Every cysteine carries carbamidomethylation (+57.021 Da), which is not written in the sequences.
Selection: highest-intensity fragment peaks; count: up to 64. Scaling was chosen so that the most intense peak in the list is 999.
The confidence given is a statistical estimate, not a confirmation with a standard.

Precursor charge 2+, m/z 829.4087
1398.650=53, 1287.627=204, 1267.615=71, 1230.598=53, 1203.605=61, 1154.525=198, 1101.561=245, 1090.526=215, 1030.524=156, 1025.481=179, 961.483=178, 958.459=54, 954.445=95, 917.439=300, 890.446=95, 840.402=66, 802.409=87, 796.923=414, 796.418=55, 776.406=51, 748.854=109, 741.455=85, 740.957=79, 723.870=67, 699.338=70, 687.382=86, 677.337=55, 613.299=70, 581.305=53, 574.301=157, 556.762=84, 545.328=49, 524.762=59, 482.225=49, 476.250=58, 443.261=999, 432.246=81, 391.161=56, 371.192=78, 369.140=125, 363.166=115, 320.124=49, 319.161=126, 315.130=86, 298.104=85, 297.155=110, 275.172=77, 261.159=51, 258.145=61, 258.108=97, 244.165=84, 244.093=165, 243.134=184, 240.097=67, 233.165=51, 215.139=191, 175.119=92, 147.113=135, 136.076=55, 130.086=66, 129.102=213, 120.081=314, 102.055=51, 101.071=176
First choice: LEQGQ(+0.98)AIDDLMPAQK - secure
Elemental formula: C70H116N18O26S
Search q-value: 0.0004
From protein: Creatine kinase B-type (CKB, P12277)
Protein's organism: Homo sapiens
Peak annotations:
- 147.11: y1+
- 275.17: y2+
- 443.26: y4+
- 574.30: y5+
- 687.38: y6+
- 802.41: y7+
- 917.44: y8+
- 1030.52: y9+
- 1101.56: y10+
- 1230.60: y11+
- 1287.63: y12+
- 243.13: b2+
- 371.19: b3+
- 129.10: y1-H2O+
- 130.09: y1-NH3+
- 258.15: y2-NH3+
- 1398.65: y13-NH3+
- 699.34: y13-H2O++
- 215.14: a2+
- 240.10: int. EQ-H2O
- 258.11: int. EQ
- 297.16: int. PAQ
- 315.13: int. EQG
- 101.07: Q immonium
- 102.06: E immonium

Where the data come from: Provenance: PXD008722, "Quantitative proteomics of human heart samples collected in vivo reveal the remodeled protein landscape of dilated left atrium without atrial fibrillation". Species: Homo sapiens. Sample details: material: right atrium biopsy; clinical group: mitral valve regurgitation; fraction: 7. The protease used was trypsin. Fragmentation by HCD; spectra measured on Q Exactive.